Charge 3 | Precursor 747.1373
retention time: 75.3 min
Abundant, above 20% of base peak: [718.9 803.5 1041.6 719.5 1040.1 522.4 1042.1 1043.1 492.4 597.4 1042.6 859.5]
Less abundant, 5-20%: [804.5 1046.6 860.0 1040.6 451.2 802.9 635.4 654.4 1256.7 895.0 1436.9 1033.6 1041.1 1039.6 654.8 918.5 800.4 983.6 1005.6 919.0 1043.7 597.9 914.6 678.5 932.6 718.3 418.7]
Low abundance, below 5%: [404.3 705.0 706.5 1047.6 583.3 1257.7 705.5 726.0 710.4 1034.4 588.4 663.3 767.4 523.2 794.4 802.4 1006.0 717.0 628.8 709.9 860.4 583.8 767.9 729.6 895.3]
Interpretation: [+304.2071]-VK[+304.2071]FPINEPAIAK[+304.2071]
Assignment confidence: 99%
Other possibilities: none found
Chemical formula: C87[13C]21H178N18[15N]6O25
Calculated monoisotopic mass: 2238.3922 Da
Precursor mass error: -0.9 ppm
Explained intensity: 56%
Bonds covered: 9 of 11
Fragment ions: b1 (404.3) | y1 (451.2) | b3²⁺ (492.4) | y2 (522.4) | y2 13C (523.2) | b5²⁺ (597.4) | y9²⁺ (628.8) | y3 (635.4) | b6²⁺ (654.4) | y4 (706.5) | b7-H2O²⁺ (709.9) | b7²⁺ (718.9) | b8²⁺ (767.4) | b9²⁺ (802.9) | y5 (803.5) | y5 13C (804.5) | b10²⁺ (859.5) | b11²⁺ (895.0) | y6-H2O (914.6) | y11²⁺ (918.5) | y6 (932.6) | b3 (983.6) | y7 (1046.6) | y7 13C (1047.6) | y9 (1256.7) | y9 13C (1257.7) | b7 (1436.9)

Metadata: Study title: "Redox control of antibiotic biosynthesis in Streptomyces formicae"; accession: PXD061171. The origin of the sample is Streptomyces formicae. Recorded for this sample: material: whole-cell biomass; medium: SFM agar; time: 5 days growth. For digestion, trypsin was used. The spectra come from Orbitrap Eclipse, and fragmentation was by CID. Low-resolution MS/MS; allow 0.5 m/z on fragment masses.